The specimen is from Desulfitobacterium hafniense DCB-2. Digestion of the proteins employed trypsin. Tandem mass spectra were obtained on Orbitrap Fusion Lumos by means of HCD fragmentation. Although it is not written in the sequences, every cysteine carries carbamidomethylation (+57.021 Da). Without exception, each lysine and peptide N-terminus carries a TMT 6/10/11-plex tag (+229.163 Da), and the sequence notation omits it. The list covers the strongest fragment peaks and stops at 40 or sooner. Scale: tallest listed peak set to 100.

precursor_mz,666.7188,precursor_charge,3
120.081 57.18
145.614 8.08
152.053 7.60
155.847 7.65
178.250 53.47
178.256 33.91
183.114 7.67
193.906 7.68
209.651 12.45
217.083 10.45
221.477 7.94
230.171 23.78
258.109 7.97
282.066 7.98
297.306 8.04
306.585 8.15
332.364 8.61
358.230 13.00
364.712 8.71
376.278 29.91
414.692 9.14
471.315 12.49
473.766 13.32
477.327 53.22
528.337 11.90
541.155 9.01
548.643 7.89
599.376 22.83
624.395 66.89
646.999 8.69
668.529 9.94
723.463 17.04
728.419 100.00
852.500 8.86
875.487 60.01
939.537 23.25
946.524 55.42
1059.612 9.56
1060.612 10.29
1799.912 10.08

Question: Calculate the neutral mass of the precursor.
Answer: That works out to 1997.135 Da: (m/z − 1.00728) × 3.

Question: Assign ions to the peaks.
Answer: 376.28 y1+ +K | 477.33 y2+ +T | 624.40 y3+ +F | 723.46 y4+ +V | 852.50 y5+ +E | 939.54 y6+ +S | 358.23 b1+ +Q | 471.32 b2+ +L | 528.34 b3+ +G | 599.38 b4+ +A | 728.42 b5+ +E | 875.49 b6+ +F | 946.52 b7+ +A | 1059.61 b8+ +L | 217.08 SE internal | 258.11 GAE internal | 120.08 Imm-F | 230.17 whole tag | 1060.61 b8+ isotope

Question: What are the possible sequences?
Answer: {"QLGAEFALSEVFTK": "99%"}

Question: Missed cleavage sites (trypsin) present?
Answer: No.

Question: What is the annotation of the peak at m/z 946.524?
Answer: The m/z 946.524 peak is b7+, meaning the first 7 residues (QLGAEFA), charge 1+.